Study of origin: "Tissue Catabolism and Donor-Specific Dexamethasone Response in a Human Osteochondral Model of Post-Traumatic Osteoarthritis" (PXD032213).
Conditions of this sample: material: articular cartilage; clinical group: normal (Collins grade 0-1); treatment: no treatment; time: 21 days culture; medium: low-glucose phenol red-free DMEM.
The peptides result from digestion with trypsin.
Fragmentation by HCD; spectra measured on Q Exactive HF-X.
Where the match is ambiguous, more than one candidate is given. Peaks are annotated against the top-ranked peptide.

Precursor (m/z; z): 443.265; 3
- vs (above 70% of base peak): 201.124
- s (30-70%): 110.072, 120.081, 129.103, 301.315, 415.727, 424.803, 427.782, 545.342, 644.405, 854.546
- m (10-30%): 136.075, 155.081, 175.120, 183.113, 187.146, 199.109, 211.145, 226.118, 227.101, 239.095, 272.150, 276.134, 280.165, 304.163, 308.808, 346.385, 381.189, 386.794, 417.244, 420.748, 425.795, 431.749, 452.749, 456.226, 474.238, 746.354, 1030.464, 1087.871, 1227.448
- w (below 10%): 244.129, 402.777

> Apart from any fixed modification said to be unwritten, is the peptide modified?
No, none.

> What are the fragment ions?
y1 = 175.120, y2 = 304.163, y3 = 417.244, y4 = 545.342, y5 = 644.405, y7 = 854.546, y7++ = 427.782, b2 = 155.081, b3 = 226.118, b5 = 474.238, b5-H2O = 456.226, int(GAF) = 276.134, immonium F = 120.081

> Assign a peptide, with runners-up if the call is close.
PGAFTPLVKLER
Confidence in the match: 99%

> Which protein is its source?
Decorin (DCN, P07585), residues 122 to 133.